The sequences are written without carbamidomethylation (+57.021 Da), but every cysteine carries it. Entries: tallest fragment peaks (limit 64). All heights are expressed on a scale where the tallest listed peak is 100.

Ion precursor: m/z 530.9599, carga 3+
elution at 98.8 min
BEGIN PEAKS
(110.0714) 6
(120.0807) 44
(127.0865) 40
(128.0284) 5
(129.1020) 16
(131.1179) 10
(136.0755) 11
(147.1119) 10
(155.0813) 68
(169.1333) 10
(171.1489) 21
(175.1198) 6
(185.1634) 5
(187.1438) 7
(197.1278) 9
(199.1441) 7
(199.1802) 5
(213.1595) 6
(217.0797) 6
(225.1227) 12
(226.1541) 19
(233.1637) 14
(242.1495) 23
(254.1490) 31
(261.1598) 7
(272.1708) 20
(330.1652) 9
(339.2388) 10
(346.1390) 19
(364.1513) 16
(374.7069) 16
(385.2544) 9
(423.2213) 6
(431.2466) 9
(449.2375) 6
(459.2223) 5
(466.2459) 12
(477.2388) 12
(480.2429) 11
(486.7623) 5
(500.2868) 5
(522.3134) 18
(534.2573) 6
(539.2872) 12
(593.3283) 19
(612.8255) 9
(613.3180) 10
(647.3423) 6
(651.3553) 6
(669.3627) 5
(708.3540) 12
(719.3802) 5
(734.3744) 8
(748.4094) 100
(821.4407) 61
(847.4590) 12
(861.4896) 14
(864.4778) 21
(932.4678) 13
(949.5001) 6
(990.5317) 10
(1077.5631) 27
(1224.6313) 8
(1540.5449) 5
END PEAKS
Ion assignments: imm. H at 110.0714 | imm. F at 120.0807 | a2+ at 127.0865 | b2+ at 155.0813 | internal PV-CO at 169.1333 | y1+ at 175.1198 | internal VL-CO at 185.1634 | internal PV at 197.1278 | internal VL at 213.1595 | internal SE at 217.0797 | a3+ at 226.1541 | internal LF-CO at 233.1637 | b3+ at 254.1490 | internal LF at 261.1598 | y2+ at 272.1708 | internal SEL at 330.1652 | internal FSE-H2O at 346.1390 | internal FSE at 364.1513 | y6++ at 374.7069 | y3+ at 385.2544 | y7++ at 431.2466 | y8-H2O++ at 486.7623 | y4+ at 522.3134 | y9++ at 539.2872 | y10++ at 612.8255 | y5+ at 651.3553 | y11++ at 669.3627 | y6+ at 748.4094 | y7+ at 861.4896 | y8+ at 990.5317 | y9+ at 1077.5631 | y10+ at 1224.6313
Peptide: GPVLFSELPEHLPR 0.99
Elemental formula: C74H115N19O20
Precursor mass error: +0.8 ppm
Share of listed intensity explained: 61%
Source protein: YtkD (BATR1942_13095, A0ABN3ZH54)
Taxon: Bacillus atrophaeus
Precursor neutral mass: 1589.858 Da

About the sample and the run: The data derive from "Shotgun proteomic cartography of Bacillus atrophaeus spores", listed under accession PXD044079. In terms of species, the sample is from Bacillus atrophaeus ATCC 9372. The sample: strain: ATCC 9372; material: spores; extract: SDS-PAGE single band, trypsin digest. The enzyme used for digestion was trypsin. Which instrument? Q Exactive HF.